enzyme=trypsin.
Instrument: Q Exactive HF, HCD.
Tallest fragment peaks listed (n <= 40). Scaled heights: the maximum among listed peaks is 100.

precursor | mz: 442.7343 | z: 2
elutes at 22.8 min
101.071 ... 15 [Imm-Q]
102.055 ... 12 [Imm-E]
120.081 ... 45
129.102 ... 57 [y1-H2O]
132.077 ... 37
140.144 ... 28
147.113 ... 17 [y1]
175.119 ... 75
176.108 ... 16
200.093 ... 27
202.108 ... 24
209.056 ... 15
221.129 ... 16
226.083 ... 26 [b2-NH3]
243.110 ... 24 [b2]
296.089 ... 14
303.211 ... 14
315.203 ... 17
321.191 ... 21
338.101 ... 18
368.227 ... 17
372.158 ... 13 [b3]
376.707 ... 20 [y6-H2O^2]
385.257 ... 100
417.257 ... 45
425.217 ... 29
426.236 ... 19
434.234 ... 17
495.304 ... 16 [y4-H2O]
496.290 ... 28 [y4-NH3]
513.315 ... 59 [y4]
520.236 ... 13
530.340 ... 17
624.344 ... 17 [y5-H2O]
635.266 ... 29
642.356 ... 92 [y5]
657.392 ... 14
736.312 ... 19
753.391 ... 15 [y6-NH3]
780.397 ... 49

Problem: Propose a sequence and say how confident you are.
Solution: NQEHTKK, 85%

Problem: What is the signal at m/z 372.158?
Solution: The signal at m/z 372.158 is annotated b3: the first 3 residues (NQE), charge 1+.